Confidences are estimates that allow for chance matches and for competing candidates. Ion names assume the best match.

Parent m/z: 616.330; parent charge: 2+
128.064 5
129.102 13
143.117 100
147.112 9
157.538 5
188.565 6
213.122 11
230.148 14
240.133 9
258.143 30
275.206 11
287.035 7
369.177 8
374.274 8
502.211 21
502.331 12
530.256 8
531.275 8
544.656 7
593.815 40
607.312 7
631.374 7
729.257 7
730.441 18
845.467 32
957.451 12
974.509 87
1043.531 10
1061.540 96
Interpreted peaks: 143.117 a1, 1061.540 y9, 974.509 y8, 845.467 y7, 258.143 b2, 502.211 b4, 730.441 y6, 230.148 a2, 129.102 y1-H2O, 957.451 b8, 502.331 y4, 275.206 y2, 1043.531 y9-H2O, 240.133 b2-H2O, 147.112 y1, 531.275 y9^2, 369.177 b3-H2O, 374.274 y3, 631.374 y5
Candidate: [Carbamidomethyl]-LSEDVEQVKK
Confidence in the match: 75%
Alternative assignments: none of these, 25%

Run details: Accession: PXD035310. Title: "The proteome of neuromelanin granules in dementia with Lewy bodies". Taxon: Homo sapiens. Cleavage enzyme: trypsin. Fragmentation by HCD; spectra measured on Orbitrap Fusion Lumos.